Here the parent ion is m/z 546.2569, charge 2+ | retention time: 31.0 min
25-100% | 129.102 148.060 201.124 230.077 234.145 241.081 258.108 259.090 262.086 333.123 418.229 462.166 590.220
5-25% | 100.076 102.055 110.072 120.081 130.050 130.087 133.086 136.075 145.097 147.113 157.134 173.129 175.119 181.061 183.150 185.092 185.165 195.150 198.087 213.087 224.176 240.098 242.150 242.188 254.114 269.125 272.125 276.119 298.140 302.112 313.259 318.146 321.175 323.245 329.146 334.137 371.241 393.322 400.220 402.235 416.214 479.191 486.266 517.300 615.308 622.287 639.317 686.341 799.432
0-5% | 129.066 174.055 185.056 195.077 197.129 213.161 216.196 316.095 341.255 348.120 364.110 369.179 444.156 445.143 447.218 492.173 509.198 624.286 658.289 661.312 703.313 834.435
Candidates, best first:
- NM[Oxidation]AEQIIQE (0.99)
Theoretical neutral mass: 1090.4965 Da
Error: +2.5 ppm
Matched intensity: 31%
Cleavages seen: 7 of 8
Neutral mass: 1090.499 Da
Specificity: one end was not made by the enzyme
Order not fixed by the main ion series: N1-M2
Fragment matches: [(102.055, "imm. E"), (130.050, "y1-H2O"), (148.060, "y1"), (198.087, "b2-CH4SO"), (258.108, "y2-H2O"), (259.090, "y2-NH3"), (262.086, "b2"), (269.125, "b3-CH4SO"), (276.119, "y2"), (316.095, "b3-NH3"), (329.146, "int(AEQ)"), (333.123, "b3"), (348.120, "int(M[Oxidation]AE)"), (444.156, "b4-H2O"), (445.143, "b4-NH3"), (462.166, "b4"), (590.220, "b5"), (703.313, "b6")]

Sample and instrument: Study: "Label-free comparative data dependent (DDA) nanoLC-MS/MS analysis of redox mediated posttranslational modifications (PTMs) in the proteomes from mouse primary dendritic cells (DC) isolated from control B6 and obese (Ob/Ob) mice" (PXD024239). In terms of species, the sample is from Mus musculus. Peptides were generated by digestion with trypsin. Note that the instrument was Q Exactive HF.